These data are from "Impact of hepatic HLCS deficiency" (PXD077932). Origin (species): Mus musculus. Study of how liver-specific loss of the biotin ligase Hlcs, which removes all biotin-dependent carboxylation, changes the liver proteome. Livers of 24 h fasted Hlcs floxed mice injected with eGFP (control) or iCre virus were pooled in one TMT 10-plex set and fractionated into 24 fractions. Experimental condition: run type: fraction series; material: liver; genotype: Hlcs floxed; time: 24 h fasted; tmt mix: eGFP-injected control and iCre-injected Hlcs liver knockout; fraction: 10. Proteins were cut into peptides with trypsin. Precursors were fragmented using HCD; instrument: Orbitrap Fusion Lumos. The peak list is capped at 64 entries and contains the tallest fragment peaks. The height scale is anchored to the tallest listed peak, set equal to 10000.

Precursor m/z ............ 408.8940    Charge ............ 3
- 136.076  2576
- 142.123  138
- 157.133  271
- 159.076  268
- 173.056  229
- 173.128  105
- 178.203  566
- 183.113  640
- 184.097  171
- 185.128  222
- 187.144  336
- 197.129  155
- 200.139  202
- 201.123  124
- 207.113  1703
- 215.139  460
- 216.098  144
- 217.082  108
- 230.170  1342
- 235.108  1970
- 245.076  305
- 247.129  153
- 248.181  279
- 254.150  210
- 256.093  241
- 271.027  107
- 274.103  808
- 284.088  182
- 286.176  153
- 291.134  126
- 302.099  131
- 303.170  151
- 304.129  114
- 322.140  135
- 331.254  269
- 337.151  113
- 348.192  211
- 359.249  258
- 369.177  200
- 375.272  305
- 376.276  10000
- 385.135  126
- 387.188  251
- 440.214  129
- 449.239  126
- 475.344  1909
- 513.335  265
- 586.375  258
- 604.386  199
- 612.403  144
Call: YALTGDEVK[+229.1629]
Estimated probability: 0.99
Mods: a TMT 6/10/11-plex tag on K9
Monoisotopic mass: 1223.6601 Da
Mass error: +0.1 ppm
Explained intensity: 83%
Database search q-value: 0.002
Residues whose order the peaks leave open: Y1-A2, G5-D6
Fragment annotation:
376.276  y1
475.344  y2
604.386  y3
235.108  b2
348.192  b3
449.239  b4
359.249  y1-NH3
586.375  y3-H2O
207.113  a2
157.133  internal-AL-CO
159.076  internal-TG
173.056  internal-GD
185.128  internal-AL
187.144  internal-LT-CO
197.129  internal-LT-H2O
215.139  internal-LT
217.082  internal-DE-CO
245.076  internal-DE
256.093  internal-TGD-H2O
274.103  internal-TGD
284.088  internal-GDE-H2O
286.176  internal-ALT
302.099  internal-GDE
387.188  internal-LTGD
136.076  immonium Y
230.170  tag ion